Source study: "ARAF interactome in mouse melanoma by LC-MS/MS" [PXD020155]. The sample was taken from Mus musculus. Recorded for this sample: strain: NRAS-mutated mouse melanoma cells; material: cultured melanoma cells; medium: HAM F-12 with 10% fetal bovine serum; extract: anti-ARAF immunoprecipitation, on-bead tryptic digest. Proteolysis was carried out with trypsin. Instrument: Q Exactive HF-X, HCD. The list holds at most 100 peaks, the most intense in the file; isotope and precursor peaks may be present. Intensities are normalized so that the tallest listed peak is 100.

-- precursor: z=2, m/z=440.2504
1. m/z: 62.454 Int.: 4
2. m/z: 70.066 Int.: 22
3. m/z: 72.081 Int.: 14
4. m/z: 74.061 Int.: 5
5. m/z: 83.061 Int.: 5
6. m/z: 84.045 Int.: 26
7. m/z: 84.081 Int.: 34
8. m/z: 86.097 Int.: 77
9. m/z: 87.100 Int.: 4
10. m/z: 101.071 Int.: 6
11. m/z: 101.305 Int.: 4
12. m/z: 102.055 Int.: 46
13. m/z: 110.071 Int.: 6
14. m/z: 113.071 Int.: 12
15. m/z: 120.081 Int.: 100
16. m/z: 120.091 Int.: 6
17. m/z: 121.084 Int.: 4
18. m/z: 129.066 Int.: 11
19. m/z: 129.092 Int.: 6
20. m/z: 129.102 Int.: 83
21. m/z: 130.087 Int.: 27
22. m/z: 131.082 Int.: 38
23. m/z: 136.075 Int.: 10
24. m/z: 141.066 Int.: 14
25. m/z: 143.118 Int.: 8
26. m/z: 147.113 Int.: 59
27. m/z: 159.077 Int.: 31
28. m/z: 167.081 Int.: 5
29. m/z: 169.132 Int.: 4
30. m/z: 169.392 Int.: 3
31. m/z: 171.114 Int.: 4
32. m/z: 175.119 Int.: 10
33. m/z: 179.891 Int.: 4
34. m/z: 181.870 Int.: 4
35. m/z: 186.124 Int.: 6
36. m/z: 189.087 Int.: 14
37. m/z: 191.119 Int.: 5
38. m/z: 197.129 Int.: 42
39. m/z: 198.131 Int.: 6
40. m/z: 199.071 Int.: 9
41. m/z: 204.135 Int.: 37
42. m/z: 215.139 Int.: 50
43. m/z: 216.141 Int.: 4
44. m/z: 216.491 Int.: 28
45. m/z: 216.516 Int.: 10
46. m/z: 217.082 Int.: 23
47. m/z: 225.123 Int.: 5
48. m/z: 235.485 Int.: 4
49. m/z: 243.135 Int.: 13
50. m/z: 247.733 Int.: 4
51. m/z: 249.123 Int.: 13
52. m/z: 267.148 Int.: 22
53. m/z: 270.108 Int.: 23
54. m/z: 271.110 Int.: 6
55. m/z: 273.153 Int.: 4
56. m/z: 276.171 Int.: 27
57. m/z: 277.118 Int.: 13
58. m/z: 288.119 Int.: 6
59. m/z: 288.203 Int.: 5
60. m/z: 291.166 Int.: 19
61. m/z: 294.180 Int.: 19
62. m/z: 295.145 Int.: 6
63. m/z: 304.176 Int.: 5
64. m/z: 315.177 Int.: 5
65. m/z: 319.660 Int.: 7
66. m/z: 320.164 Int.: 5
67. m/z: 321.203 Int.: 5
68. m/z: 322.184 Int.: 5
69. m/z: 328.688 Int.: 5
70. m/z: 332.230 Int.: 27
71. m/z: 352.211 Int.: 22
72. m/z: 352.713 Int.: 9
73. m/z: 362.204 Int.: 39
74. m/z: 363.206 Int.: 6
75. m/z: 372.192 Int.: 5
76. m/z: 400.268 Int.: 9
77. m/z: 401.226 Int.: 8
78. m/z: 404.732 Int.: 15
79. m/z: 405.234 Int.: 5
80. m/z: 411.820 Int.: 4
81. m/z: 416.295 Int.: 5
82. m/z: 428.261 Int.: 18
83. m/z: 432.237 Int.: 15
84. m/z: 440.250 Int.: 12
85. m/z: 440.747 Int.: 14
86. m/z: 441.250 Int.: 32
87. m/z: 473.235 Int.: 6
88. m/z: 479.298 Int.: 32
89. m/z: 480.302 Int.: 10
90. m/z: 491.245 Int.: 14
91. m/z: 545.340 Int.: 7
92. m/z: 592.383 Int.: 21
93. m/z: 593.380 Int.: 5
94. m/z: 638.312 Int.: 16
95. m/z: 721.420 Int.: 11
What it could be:
1. ASEIFKGK	95%
Modified residues: none; Theoretical neutral mass: 878.4862 Da; Cleavages seen: 7 of 7; Observed mass: 878.486 Da
Identified fragments:
147.113	y1
204.135	y2
332.230	y3
479.298	y4
592.383	y5
721.420	y6
404.732	y7^2
159.077	b2
288.119	b3
129.102	y1-18
130.087	y1-17
186.124	y2-18
352.211	y6-18^2
141.066	b2-18
270.108	b3-18
131.082	a2
440.250	prec^2
84.045	E-18 immonium
84.081	K-17 immonium
86.097	L/I immonium
102.055	E immonium
120.081	F immonium
87.100	L/I immonium isotope
121.084	F immonium isotope
271.110	b3-18 isotope
352.713	y6-18^2 isotope
405.234	y7^2 isotope
480.302	y4 isotope